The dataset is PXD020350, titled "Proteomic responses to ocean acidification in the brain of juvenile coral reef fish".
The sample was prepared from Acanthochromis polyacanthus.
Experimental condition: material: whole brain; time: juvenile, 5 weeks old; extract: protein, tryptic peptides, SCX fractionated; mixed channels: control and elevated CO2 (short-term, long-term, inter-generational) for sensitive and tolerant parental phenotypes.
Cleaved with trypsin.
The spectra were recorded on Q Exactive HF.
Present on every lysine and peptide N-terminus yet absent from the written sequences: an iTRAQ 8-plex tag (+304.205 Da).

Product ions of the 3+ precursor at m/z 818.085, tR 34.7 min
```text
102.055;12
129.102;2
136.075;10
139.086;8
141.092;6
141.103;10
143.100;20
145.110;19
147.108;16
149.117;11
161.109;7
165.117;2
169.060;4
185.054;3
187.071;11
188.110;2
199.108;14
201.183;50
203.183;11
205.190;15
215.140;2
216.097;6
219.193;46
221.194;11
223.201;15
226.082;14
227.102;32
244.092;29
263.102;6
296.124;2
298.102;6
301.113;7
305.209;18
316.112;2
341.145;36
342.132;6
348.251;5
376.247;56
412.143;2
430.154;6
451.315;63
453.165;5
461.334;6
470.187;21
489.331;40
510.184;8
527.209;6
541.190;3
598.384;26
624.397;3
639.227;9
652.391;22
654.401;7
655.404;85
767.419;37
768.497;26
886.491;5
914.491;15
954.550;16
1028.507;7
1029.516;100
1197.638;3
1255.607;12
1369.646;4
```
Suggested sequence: ALYDFDPENEGELGFK
Confidence: almost certain
Mods: only the fixed ones
Bonds covered: 12 of 15
Neutral mass: 2451.233 Da
Stretches of unproven order: P7-E8, G11-L13
What each peak is:
m/z 451.315: y1 +K
m/z 598.384: y2 +F
m/z 655.404: y3 +G
m/z 954.550: y6 +GEL
m/z 1197.638: y8 +NE
m/z 376.247: b1 +A
m/z 489.331: b2 +L
m/z 652.391: b3 +Y
m/z 767.419: b4 +D
m/z 914.491: b5 +F
m/z 1029.516: b6 +D
m/z 1255.607: b8 +PE
m/z 1369.646: b9 +N
m/z 348.251: a1
m/z 461.334: a2
m/z 624.397: a3
m/z 886.491: a5
m/z 169.060: int(EG-H2O)
m/z 187.071: int(EG)
m/z 199.108: int(PE-CO)
m/z 216.097: int(EN-CO)
m/z 226.082: int(EN-H2O)
m/z 227.102: int(PE)
m/z 244.092: int(EN)
m/z 263.102: int(DF)
m/z 298.102: int(EGE-H2O)
m/z 301.113: int(NEG)
m/z 316.112: int(EGE)
m/z 341.145: int(PEN)
m/z 430.154: int(ENEG)
m/z 470.187: int(PENE)
m/z 527.209: int(PENEG)
m/z 541.190: int(YDFD)
m/z 102.055: imm E
m/z 136.075: imm Y
m/z 305.209: cleaved tag